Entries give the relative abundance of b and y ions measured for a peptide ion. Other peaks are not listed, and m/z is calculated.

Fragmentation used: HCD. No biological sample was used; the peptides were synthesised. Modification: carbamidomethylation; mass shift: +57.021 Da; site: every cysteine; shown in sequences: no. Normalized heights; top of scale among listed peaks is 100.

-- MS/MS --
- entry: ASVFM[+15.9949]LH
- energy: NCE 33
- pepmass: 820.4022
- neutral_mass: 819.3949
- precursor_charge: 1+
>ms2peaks
156.077 : 100% <y1>
258.145 : 12% <b3>
269.161 : 69% <y2>
405.213 : 24% <b4>
416.196 : 29% <y3>
552.249 : 20% <b5>
563.265 : 26% <y4>
662.333 : 6% <y5>

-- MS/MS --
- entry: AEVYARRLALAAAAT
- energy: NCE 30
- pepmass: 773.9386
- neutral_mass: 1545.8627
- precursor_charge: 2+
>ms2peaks
120.066 : 5% <y1>
191.103 : 8% <y2>
201.087 : 12% <b2>
262.140 : 2% <y3>
300.155 : 6% <b3>
333.177 : 2% <y4>
423.733 : 3% <b7++>
463.219 : 2% <b4>
480.275 : 1% <b8++>
515.793 : 6% <b9++>
517.298 : 1% <y6>
572.335 : 8% <b10++>
607.854 : 11% <b11++>
624.365 : 4% <y12++>
643.372 : 18% <b12++>
673.899 : 100% <y13++>
678.891 : 31% <b13++>
690.357 : 4% <b6>
714.410 : 56% <b14++>
738.420 : 2% <y14++>
846.458 : 3% <b7>
857.520 : 4% <y9>

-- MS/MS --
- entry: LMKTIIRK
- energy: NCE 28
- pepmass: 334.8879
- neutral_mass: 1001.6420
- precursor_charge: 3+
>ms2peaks
147.113 : 25% <y1>
303.214 : 7% <y2>
315.719 : 3% <y5++>
379.766 : 21% <y6++>
416.298 : 19% <y3>
445.286 : 19% <y7++>
529.382 : 19% <y4>
630.430 : 100% <y5>
758.525 : 13% <y6>

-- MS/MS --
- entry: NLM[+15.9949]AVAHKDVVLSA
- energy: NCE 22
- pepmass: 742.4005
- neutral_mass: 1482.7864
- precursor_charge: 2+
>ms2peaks
177.087 : 6% <y2>
228.134 : 6% <b2>
290.171 : 10% <y3>
375.170 : 7% <b3>
446.207 : 11% <b4>
545.275 : 12% <b5>
548.284 : 13% <b10++>
597.819 : 50% <b11++>
616.312 : 6% <b6>
628.837 : 16% <y12++>
654.361 : 100% <b12++>
685.379 : 12% <y13++>
697.877 : 49% <b13++>
731.430 : 8% <y7>
939.526 : 10% <y9>
1095.562 : 9% <b10>
1194.630 : 18% <b11>

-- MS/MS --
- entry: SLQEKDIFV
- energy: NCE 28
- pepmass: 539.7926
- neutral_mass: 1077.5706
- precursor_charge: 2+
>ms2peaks
118.086 : 45% <y1>
201.123 : 36% <b2>
265.155 : 53% <y2>
329.182 : 8% <b3>
351.177 : 3% <b6++>
407.719 : 2% <b7++>
439.735 : 8% <y7++>
458.225 : 9% <b4>
496.277 : 2% <y8++>
586.320 : 8% <b5>
621.361 : 11% <y5>
701.346 : 46% <b6>
750.403 : 21% <y6>
814.430 : 100% <b7>
878.462 : 34% <y7>
961.499 : 33% <b8>

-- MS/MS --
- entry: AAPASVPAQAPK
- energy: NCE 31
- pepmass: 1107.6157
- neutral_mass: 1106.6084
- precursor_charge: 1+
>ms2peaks
240.134 : 6% <b3>
244.166 : 9% <y2>
311.171 : 10% <b4>
315.203 : 6% <y3>
398.203 : 4% <b5>
443.261 : 6% <y4>
497.272 : 8% <b6>
594.325 : 4% <b7>
611.351 : 100% <y6>
710.420 : 5% <y7>
793.420 : 5% <b9>
797.452 : 5% <y8>
864.457 : 9% <b10>
965.541 : 15% <y10>

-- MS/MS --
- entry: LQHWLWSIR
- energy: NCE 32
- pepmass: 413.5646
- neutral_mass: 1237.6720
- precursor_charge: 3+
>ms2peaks
175.119 : 36% <y1>
242.150 : 2% <b2>
283.148 : 3% <b4++>
288.203 : 12% <y2>
375.235 : 100% <y3>
379.209 : 41% <b3>
499.272 : 8% <y7++>
561.314 : 99% <y4>
565.288 : 16% <b4>
674.398 : 29% <y5>
678.372 : 7% <b5>
860.478 : 39% <y6>

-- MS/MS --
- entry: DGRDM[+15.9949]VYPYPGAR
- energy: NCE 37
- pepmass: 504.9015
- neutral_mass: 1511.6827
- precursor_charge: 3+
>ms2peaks
175.119 : 12% <y1>
200.619 : 5% <y4++>
296.113 : 6% <b5++>
303.178 : 4% <y3>
329.157 : 2% <b3>
330.677 : 2% <y6++>
345.647 : 2% <b6++>
400.230 : 62% <y4>
444.184 : 8% <b4>
563.294 : 10% <y5>
591.219 : 35% <b5>
660.346 : 100% <y6>
690.288 : 38% <b6>
823.410 : 3% <y7>
853.351 : 12% <b7>

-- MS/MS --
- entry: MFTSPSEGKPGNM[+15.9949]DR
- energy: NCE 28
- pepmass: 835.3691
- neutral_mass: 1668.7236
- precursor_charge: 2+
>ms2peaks
175.119 : 14% <y1>
279.116 : 30% <b2>
380.164 : 14% <b3>
467.196 : 5% <b4>
553.748 : 5% <y10++>
602.275 : 72% <y11++>
608.246 : 7% <y5>
645.791 : 49% <y12++>
696.315 : 67% <y13++>
705.298 : 100% <y6>
769.849 : 23% <y14++>
780.323 : 12% <b7>
833.393 : 9% <y7>
890.415 : 35% <y8>
965.440 : 19% <b9>
1019.457 : 5% <y9>
1106.490 : 7% <y10>
1203.542 : 58% <y11>
1290.574 : 12% <y12>
1391.622 : 19% <y13>

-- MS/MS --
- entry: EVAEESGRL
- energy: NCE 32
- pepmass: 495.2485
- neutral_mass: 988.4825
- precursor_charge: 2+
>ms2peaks
132.102 : 2% <y1>
216.632 : 1% <y4++>
229.118 : 15% <b2>
300.155 : 3% <b3>
345.224 : 10% <y3>
432.257 : 43% <y4>
561.299 : 63% <y5>
690.342 : 41% <y6>
761.379 : 100% <y7>
860.447 : 2% <y8>

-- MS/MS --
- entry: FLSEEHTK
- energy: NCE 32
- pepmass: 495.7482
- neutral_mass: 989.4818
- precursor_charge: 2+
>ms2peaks
147.113 : 9% <y1>
248.160 : 5% <y2>
261.160 : 16% <b2>
348.192 : 1% <b3>
365.672 : 4% <y6++>
385.219 : 11% <y3>
422.214 : 5% <y7++>
514.262 : 10% <y4>
643.305 : 7% <y5>
730.337 : 100% <y6>
843.421 : 18% <y7>

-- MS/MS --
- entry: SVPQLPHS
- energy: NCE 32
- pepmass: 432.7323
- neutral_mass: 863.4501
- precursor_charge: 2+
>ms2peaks
187.108 : 17% <b2>
243.109 : 42% <y2>
339.682 : 94% <y6++>
340.162 : 100% <y3>
453.246 : 25% <y4>
581.304 : 16% <y5>
678.357 : 44% <y6>

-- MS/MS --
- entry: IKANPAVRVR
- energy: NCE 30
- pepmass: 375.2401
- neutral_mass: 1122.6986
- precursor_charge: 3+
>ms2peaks
175.119 : 14% <y1>
274.187 : 2% <y2>
349.227 : 23% <y6++>
406.248 : 16% <y7++>
430.288 : 1% <y3>
441.767 : 100% <y8++>
505.815 : 63% <y9++>
529.357 : 2% <y4>
600.394 : 1% <y5>
697.447 : 7% <y6>
882.527 : 1% <y8>